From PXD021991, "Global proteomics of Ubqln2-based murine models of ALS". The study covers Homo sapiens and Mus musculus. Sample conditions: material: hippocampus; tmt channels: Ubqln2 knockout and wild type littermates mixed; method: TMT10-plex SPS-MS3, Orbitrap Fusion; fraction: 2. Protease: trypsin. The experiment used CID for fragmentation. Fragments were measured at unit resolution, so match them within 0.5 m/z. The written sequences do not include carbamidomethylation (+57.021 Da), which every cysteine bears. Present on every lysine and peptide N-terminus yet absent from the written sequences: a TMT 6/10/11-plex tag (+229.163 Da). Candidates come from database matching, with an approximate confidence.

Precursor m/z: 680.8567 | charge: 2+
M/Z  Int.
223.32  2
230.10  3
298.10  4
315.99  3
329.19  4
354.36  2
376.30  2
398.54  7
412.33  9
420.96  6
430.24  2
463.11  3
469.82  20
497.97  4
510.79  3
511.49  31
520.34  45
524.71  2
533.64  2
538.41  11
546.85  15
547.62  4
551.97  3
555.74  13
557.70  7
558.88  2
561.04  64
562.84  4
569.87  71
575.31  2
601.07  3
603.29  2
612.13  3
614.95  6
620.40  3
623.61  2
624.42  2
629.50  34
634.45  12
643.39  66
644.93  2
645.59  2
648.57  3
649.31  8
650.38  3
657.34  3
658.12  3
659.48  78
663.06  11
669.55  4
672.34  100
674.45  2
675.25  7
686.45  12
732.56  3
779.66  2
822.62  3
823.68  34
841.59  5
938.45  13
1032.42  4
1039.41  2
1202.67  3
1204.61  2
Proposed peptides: {"VTQQHN[+0.9840]TVFG": "secure"}
Calculated mass: 1359.6986 Da | Error: +0.2 ppm | Intensity explained: 40% | Cleavages seen: 8 of 9 | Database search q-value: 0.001 | Source protein: GMP reductase 1 (Gmpr, Q9DCZ1) | Taxon: Mus musculus | Neutral mass: 1359.699 Da
Fragment annotation:
mz,ion
223.32,y2
538.41,y5
675.25,y6
1032.42,y9
329.19,b1
430.24,b2
686.45,b4
823.68,b5
938.45,b6
469.82,b6^2+
520.34,b7^2+
569.87,b8^2+
643.39,b9^2+
657.34,y6-H2O
412.33,b2-H2O
669.55,b4-NH3
634.45,b9-H2O^2+